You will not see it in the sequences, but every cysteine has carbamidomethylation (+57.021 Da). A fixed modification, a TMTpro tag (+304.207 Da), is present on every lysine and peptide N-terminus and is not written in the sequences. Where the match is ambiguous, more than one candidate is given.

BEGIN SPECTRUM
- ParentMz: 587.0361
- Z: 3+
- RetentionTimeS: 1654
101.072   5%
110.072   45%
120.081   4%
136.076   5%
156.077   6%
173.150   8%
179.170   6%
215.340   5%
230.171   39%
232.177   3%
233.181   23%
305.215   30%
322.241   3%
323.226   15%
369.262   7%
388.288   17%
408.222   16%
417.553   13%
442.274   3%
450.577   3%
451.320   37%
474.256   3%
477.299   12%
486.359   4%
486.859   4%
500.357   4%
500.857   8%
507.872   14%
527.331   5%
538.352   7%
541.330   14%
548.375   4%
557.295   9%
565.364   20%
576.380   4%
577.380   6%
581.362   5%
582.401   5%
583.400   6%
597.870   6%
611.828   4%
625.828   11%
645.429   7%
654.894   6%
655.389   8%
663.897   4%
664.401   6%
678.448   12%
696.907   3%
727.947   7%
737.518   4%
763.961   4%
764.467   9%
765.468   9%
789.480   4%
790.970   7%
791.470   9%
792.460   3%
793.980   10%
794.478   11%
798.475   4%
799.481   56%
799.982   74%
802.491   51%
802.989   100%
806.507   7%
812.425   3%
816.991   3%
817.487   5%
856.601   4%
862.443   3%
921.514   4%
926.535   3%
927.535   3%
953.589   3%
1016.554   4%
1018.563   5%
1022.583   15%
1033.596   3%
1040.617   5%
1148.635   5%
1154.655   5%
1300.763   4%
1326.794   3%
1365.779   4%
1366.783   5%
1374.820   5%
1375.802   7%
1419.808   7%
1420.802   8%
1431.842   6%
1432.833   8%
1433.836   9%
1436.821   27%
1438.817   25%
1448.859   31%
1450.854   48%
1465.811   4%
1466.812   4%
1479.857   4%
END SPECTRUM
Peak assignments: y1 451.320; y2 565.364; y3 678.448; y4 806.507; y6 1022.583; b1 737.518; b1 2+ 369.262; b3 953.589; b3 2+ 477.299; b4 2+ 541.330; b5 2+ 597.870; b6 2+ 654.894; y4-NH3 789.480; p-NH3 3+ 581.362; imm. Q 101.072; cleaved tag 305.215
Sequence: KSEQLNK
Chance of being right: 90%
Modifications: only the fixed ones
Chemical formula: C59[13C]21H138N14[15N]6O22
Monoisotopic mass: 1758.0821 Da
Mass error: +2.5 ppm
Intensity explained: 16%
From protein: Guanylate-binding protein 4 (GBP4, Q96PP9)
Location: 582-588
Observed mass: 1758.086 Da

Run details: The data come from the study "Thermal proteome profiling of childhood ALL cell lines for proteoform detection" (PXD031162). The biological material was derived from Homo sapiens. Sample details: material: cells; health: childhood B cell precursor acute lymphoblastic leukemia; extract: soluble protein after heat treatment; fraction: 55. For digestion, trypsin was used. The fragmentation method was HCD, and the measurements were made on Q Exactive HF.